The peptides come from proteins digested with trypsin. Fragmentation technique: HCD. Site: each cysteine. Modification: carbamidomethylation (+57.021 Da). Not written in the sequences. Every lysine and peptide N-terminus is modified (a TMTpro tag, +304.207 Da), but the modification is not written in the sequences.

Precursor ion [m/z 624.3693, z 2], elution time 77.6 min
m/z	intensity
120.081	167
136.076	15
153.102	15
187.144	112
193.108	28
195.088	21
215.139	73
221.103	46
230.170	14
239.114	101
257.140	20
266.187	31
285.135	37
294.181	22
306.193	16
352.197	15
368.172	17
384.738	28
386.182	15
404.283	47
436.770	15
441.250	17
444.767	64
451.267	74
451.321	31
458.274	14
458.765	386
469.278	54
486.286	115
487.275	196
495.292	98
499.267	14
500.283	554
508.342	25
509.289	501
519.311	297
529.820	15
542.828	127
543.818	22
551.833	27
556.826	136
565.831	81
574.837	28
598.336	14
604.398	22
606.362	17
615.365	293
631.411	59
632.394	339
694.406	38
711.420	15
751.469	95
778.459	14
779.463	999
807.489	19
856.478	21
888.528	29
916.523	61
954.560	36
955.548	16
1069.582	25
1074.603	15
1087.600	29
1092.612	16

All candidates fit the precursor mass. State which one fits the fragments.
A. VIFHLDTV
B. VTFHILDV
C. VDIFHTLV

Choice C, VDIFHTLV.

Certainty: confident
Marked peaks: 469.278 [y4], 404.283 [b1], 519.311 [b2], 632.394 [b3], 779.463 [b4], 916.523 [b5], 458.765 [b5++], 509.289 [b6++], 565.831 [b7++], 451.267 [y4-H2O], 598.336 [y5-H2O], 711.420 [y6-H2O], 500.283 [b6-H2O++], 556.826 [b7-H2O++], 604.398 [a3], 751.469 [a4], 888.528 [a5], 615.365 [precursor-H2O++], 187.144 [int TL-CO], 215.139 [int TL], 221.103 [int HT-H2O], 239.114 [int HT], 257.140 [int FH-CO], 285.135 [int FH], 352.197 [int HTL], 368.172 [int FHT-H2O], 386.182 [int FHT], 499.267 [int IFHT], 120.081 [imm F]